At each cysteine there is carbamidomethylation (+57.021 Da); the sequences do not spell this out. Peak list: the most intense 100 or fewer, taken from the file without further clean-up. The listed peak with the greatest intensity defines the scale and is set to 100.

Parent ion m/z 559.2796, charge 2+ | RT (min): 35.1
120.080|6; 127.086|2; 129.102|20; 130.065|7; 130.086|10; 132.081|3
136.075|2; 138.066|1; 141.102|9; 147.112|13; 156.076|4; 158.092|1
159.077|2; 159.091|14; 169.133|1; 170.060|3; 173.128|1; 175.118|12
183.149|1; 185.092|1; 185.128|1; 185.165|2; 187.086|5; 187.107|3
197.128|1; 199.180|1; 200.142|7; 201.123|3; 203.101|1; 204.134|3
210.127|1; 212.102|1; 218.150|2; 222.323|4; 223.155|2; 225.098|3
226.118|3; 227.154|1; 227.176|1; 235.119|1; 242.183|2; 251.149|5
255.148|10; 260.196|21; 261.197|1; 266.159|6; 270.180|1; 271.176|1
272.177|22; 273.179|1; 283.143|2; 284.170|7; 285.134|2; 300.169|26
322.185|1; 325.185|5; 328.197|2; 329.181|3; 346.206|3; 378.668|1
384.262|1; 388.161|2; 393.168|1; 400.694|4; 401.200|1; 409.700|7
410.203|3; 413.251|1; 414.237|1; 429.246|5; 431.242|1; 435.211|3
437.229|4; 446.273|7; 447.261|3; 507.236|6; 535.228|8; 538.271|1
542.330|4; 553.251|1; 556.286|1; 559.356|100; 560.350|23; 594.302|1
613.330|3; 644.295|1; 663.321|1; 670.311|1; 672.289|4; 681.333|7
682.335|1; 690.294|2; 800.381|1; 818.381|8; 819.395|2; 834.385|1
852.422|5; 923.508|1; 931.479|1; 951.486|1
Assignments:
  147.112 y1 +K
  284.170 y2 +H
  431.242 y3 +F
  594.302 y4 +Y
  681.333 y5 +S
  818.381 y6 +H
  409.700 y6^2+
  931.479 y7 +L
  300.169 b2 +WL
  437.229 b3 +H
  834.385 b6 +SYF
  129.102 y1-H2O
  130.086 y1-NH3
  266.159 y2-H2O
  663.321 y5-H2O
  800.381 y6-H2O
  400.694 y6-H2O^2+
  272.177 a2
  388.161 HSY internal
  535.228 HSYF internal
  120.080 imm. F
  136.075 imm. Y
  159.091 imm. W
  273.179 a2 13C
  401.200 y6-H2O^2+ 13C
  410.203 y6^2+ 13C
  682.335 y5 13C
Best hit: WLHSYFHK, almost certain
Mods: none
Elemental formula: C56H72N14O11
Precursor mass error: -5.2 ppm
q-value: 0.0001
Observed mass: 1116.545 Da
Residues the ladder does not order: none

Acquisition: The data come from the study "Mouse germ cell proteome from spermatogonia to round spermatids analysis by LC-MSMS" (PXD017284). Species sampled: Mus musculus. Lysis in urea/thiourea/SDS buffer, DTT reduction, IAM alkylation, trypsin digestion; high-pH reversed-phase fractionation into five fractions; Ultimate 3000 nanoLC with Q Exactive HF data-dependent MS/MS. Sample details: material: male germ cells; fraction: fraction 5. Protein cleavage by trypsin. The peptide ions were fragmented by HCD; the mass spectrometer was Q Exactive HF.